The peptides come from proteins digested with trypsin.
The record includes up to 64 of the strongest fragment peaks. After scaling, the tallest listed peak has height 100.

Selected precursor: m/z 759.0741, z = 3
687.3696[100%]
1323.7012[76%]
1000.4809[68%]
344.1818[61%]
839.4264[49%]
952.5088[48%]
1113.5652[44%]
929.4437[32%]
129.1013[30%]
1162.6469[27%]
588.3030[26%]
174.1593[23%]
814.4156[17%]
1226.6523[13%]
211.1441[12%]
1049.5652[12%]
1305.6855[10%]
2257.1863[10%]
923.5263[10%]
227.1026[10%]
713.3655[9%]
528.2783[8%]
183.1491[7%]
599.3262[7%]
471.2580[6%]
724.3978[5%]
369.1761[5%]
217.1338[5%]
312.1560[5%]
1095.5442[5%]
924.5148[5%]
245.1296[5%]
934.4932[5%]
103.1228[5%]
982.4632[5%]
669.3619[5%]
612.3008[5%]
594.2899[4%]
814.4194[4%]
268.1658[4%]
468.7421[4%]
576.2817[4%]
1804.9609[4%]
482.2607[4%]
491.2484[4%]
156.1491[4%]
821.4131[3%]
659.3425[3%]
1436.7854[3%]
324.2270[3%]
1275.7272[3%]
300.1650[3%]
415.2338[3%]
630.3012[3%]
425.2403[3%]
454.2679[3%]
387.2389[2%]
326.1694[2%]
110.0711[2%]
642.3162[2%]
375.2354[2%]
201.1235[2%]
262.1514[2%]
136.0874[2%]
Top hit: KDGGLGPVDIPLIADTNHSLSR
Conf.: 0.99
Precursor error: +1.6 ppm; Bonds covered: 14 of 21; Residues the ladder does not order: K1-L5, P7-V8, H18-S19, S21-R22
Interpreted peaks: 1323.7012 y12 | 1000.4809 y9 | 839.4264 b9 | 952.5088 b10 | 1113.5652 y10 | 929.4437 y8 | 1162.6469 b12 | 814.4156 y7 | 1226.6523 y11 | 211.1441 internal IP | 1049.5652 b11 | 1305.6855 y12-18 | 227.1026 b2-17 | 713.3655 y6 | 528.2783 b6 | 183.1491 internal IP-28 | 599.3262 y5 | 471.2580 b5 | 724.3978 b8 | 369.1761 internal GPVD | 312.1560 internal PVD | 1095.5442 y10-18 | 924.5148 a10 | 934.4932 b10-18 | 982.4632 y9-18 | 268.1658 internal LGP | 1804.9609 y17 | 821.4131 b9-18 | 1436.7854 y13 | 324.2270 internal IPL | 1275.7272 b13 | 300.1650 y5(2+) | 425.2403 internal PVDI | 326.1694 internal DIP | 110.0711 imm H | 375.2354 y3 | 201.1235 internal SL | 262.1514 y2